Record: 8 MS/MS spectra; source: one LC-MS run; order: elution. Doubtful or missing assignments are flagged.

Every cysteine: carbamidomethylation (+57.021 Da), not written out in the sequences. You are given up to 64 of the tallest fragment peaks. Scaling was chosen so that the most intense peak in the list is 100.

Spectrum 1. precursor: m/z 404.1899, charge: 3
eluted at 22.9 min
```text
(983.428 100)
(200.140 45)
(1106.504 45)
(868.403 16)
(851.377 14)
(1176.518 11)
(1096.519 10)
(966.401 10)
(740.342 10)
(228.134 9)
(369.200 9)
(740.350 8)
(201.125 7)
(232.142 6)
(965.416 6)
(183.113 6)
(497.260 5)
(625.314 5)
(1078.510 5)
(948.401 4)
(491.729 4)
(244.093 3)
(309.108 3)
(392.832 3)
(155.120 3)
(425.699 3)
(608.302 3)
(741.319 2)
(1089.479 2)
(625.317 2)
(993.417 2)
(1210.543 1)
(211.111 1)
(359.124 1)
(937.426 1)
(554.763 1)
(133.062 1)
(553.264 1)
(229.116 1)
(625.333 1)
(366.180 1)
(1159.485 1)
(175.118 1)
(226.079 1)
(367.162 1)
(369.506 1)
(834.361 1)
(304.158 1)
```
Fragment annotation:
* 175.118 = y1
* 232.142 = y2
* 369.200 = y3
* 497.260 = y4
* 625.317 = y5
* 740.342 = y6
* 868.403 = y7
* 983.428 = y8
* 1096.519 = y9
* 228.134 = b2
* 851.377 = y7-NH3
* 425.699 = y7-H2O^2
* 965.416 = y8-H2O
* 966.401 = y8-NH3
* 1078.510 = y9-H2O
* 211.111 = b2-NH3
* 200.140 = a2
* 201.125 = LN[Deamidated]-CO internal
* 229.116 = LN[Deamidated] internal
* 244.093 = N[Deamidated]Q internal
First choice: NLN[Deamidated]QDQQHGR
ID confidence: 80%
Competing matches: NLNQDQQHGR isolated at M+1 (confidence 15%)

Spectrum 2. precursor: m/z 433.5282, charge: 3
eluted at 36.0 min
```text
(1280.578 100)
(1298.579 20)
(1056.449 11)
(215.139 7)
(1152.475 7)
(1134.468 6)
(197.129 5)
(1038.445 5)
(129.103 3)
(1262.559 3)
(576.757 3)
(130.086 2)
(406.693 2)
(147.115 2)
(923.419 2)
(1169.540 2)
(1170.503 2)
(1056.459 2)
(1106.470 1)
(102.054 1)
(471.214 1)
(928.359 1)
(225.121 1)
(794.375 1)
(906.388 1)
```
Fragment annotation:
* 147.115 = y1
* 471.214 = y8^2
* 1056.449 = y9
* 1169.540 = y10
* 1152.475 = b10
* 129.103 = y1-H2O
* 130.086 = y1-NH3
* 923.419 = y8-H2O
* 1038.445 = y9-H2O
* 576.757 = y10-NH3^2
* 225.121 = b2-H2O
* 1134.468 = b10-H2O
* 102.054 = a1
* 215.139 = a2
* 1298.579 = prec
First choice: ELDESLQVAEK and a calcium ion in place of two protons (+37.947 Da), position not fixed by the fragments
ID confidence: 40%

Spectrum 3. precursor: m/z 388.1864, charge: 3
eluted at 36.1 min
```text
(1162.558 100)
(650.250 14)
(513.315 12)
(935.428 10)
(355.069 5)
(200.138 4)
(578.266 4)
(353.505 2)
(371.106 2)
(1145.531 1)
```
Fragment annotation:
* 513.315 = y4
* 935.428 = y8
* 650.250 = b6
* 200.138 = a2
* 1162.558 = prec
First choice: NLPATDPLQR and a calcium ion in place of two protons (+37.947 Da), position not fixed by the fragments
ID confidence: 35%

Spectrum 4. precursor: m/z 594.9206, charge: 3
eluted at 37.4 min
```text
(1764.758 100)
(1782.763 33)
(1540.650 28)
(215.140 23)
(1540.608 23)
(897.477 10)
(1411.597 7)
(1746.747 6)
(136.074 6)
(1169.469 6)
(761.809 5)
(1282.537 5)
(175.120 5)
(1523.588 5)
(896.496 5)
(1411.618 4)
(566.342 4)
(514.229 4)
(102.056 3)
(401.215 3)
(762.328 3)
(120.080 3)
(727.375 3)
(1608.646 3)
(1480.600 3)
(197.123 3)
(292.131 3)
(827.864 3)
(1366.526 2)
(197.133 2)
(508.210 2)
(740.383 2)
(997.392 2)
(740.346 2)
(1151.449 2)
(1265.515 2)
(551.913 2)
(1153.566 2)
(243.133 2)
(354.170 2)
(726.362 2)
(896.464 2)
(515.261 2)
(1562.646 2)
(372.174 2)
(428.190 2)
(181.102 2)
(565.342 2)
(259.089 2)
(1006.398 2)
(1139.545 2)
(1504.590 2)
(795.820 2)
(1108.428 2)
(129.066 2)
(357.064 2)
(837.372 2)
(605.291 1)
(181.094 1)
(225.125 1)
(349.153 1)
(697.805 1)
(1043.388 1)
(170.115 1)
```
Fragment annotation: no ion series assigned
First choice: not identified

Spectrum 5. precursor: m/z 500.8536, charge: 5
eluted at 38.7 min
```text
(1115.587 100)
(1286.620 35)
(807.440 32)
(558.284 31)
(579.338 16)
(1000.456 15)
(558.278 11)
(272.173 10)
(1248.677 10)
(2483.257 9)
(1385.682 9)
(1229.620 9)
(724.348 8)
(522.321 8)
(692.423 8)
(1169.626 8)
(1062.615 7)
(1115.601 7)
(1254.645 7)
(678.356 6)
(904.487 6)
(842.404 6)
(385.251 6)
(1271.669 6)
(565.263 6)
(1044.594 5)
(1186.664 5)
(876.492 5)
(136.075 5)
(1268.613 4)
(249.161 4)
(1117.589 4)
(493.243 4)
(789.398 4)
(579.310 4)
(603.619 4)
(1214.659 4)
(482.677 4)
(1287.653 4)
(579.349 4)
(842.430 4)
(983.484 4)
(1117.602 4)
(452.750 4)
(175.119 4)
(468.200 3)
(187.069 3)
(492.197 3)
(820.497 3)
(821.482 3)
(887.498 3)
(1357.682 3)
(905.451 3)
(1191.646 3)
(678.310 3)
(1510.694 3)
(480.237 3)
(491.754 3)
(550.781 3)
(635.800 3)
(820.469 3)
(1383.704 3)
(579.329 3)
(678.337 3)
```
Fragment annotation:
* 175.119 = y1
* 272.173 = y2
* 385.251 = y3
* 522.321 = y4
* 579.338 = y5
* 692.423 = y6
* 820.469 = y7
* 550.781 = y9^2
* 1286.620 = y11
* 1385.682 = y12
* 807.440 = b6
* 904.487 = b7
* 452.750 = b7^2
* 1115.587 = b9
* 1214.659 = b10
* 1271.669 = b11
* 603.619 = b15^3
* 1268.613 = y11-H2O
* 1254.645 = b11-NH3
* 1383.704 = b12-NH3
* 876.492 = a7
* 1186.664 = a10
* 136.075 = Y immonium
First choice: HRPRPYPPNVGEEIQIGHIPR + a calcium ion in place of two protons (+37.947 Da) (site open)
ID confidence: 90%

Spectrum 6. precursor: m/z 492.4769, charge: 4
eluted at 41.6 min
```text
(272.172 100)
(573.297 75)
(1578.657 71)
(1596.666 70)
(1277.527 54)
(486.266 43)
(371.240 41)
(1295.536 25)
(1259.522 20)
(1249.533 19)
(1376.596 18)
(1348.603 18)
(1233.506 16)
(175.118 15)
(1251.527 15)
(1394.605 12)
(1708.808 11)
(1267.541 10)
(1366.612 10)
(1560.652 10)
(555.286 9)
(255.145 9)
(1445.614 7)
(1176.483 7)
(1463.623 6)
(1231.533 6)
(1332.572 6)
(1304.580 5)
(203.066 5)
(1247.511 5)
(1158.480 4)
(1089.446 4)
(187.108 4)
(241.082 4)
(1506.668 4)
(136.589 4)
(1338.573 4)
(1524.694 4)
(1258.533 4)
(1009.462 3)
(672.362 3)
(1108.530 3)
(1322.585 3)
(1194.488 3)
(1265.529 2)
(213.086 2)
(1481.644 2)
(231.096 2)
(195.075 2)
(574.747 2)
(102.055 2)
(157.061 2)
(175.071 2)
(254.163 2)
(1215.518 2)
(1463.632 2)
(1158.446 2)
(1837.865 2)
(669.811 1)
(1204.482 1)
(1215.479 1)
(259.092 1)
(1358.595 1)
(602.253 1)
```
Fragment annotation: no ion series assigned
First choice: no confident match

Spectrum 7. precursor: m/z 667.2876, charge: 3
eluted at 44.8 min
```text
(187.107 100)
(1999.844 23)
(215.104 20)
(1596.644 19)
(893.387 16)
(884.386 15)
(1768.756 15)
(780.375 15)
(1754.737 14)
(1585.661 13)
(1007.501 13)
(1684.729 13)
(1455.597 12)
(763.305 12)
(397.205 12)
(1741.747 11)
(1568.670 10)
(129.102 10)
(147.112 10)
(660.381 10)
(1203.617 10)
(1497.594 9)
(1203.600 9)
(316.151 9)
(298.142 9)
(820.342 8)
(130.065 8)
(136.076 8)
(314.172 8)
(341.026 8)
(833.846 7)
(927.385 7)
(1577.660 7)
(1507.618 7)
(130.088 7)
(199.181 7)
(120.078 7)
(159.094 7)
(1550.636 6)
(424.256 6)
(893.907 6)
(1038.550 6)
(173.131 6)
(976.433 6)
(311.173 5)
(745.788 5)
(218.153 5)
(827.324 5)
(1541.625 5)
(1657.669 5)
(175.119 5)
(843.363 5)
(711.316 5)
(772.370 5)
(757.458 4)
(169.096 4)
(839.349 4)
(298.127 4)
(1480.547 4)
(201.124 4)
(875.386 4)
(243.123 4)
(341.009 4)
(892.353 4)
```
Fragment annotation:
* 147.112 = y1
* 218.153 = y2
* 976.433 = y9
* 1585.661 = y14
* 1684.729 = y15
* 893.387 = y16^2
* 215.104 = b2
* 316.151 = b3
* 1596.644 = b15
* 129.102 = y1-H2O
* 130.088 = y1-NH3
* 201.124 = y2-NH3
* 833.846 = y15-H2O^2
* 1768.756 = y16-NH3
* 884.386 = y16-H2O^2
* 298.142 = b3-H2O
* 397.205 = b4-H2O
* 1507.618 = b14-H2O
* 187.107 = a2
* 159.094 = W immonium
First choice: DVTVLQNTDGNNSEAWAK, carrying a calcium ion in place of two protons (+37.947 Da) at an undetermined site
ID confidence: 40%

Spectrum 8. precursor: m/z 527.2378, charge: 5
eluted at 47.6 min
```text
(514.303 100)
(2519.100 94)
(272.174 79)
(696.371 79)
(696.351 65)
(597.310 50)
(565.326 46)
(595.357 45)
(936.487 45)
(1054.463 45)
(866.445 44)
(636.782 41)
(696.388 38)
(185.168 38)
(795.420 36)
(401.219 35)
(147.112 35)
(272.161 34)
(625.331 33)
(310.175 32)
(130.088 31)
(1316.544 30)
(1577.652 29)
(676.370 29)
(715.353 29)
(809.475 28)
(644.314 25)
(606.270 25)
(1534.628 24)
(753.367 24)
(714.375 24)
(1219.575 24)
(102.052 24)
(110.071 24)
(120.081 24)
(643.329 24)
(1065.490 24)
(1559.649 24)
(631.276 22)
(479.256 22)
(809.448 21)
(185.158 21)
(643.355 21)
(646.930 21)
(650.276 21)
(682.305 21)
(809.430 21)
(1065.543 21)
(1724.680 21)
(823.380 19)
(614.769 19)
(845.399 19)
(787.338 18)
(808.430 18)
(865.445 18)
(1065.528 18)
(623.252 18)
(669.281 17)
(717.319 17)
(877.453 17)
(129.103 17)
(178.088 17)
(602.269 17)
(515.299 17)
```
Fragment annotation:
* 147.112 = y1
* 565.326 = y5
* 808.430 = y7
* 623.252 = y10^2
* 1316.544 = y11
* 1577.652 = y13
* 1724.680 = y14
* 2519.100 = y21
* 595.357 = b5
* 809.448 = b7
* 646.930 = b16^3
* 129.103 = y1-H2O
* 130.088 = y1-NH3
* 676.370 = y6-H2O
* 650.276 = y11-NH3^2
* 1559.649 = y13-H2O
* 185.168 = a2
* 110.071 = H immonium
* 120.081 = F immonium
First choice: LVRPEVDVM[Oxidation]CTAFHDNEGTFLK plus a calcium ion in place of two protons (+37.947 Da), site not determined
ID confidence: 90%

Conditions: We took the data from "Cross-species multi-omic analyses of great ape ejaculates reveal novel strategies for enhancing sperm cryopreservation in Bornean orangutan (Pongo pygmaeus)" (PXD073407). Organisms in this study: Pan troglodytes and Pongo pygmaeus. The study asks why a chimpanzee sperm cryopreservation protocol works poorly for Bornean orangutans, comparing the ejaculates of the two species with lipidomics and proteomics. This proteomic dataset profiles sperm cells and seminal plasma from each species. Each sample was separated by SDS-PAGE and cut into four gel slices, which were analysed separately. Sample conditions: material: seminal plasma. Digestion: trypsin. Acquired on Orbitrap Fusion.